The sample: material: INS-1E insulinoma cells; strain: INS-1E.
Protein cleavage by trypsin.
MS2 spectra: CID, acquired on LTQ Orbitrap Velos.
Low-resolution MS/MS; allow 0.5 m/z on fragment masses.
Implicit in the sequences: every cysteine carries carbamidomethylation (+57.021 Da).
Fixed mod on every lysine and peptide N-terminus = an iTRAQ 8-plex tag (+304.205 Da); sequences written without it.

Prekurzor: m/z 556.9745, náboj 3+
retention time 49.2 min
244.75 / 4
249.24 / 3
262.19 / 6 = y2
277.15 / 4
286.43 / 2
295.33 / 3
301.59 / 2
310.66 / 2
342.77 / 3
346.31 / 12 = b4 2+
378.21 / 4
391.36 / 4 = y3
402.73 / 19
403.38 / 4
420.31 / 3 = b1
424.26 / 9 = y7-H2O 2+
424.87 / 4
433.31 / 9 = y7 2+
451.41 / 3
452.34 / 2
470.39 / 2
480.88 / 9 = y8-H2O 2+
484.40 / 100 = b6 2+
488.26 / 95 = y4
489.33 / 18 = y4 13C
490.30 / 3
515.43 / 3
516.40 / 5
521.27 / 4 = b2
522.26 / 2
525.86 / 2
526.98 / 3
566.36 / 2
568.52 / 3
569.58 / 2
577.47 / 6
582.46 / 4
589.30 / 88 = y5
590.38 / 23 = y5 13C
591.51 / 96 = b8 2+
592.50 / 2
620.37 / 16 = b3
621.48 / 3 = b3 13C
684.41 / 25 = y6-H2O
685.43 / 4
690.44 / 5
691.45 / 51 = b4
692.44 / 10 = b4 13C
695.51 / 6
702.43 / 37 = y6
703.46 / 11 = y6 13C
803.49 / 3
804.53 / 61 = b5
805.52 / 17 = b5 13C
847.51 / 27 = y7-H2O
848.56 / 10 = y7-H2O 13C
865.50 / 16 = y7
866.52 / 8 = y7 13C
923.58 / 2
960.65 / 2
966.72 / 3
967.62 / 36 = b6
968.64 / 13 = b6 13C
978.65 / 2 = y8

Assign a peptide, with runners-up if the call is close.
DTVAIYLTPESR, 0.99

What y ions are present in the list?
y2, y3, y4, y5, y6, y7 and y8.

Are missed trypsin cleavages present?
Missed sites: 0.

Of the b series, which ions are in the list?
b1, b2, b3, b4, b5, b6 and b8.

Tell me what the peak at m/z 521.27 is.
The peak at m/z 521.27 belongs to b2, i.e. the first 2 residues (DT), charge 1+.